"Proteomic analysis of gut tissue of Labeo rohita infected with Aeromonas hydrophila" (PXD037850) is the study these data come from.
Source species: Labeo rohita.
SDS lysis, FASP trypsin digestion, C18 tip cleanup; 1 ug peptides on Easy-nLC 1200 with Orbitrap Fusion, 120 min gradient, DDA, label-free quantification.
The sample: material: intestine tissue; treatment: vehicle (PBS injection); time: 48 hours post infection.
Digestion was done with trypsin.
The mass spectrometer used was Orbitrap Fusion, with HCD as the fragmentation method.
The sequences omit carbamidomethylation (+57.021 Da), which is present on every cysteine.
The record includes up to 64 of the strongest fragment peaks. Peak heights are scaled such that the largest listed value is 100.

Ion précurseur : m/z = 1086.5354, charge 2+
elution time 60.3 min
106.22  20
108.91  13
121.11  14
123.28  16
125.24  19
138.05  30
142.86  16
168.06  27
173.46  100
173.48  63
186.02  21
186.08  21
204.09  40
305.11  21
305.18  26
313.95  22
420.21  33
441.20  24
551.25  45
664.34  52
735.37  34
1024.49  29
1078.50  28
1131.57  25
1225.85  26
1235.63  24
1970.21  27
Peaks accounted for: 305.18 y3 +SAK, 420.21 y4 +D, 1024.49 y9, 551.25 b5, 664.34 b6 +I, 735.37 b7 +A
Best match: LGEHNIAINEGSEQFIDSAK
Confidence: 0.90
Chemical formula: C93H146N26O34
Bond coverage: 6 of 19
Source protein: trypsin (ROHU_005027, A0A498NBA2)
Taxon: Labeo rohita
Measured neutral mass: 2171.056 Da
Order not fixed by the main ion series: L1-N5, I8-G11, S12-I16, S18-K20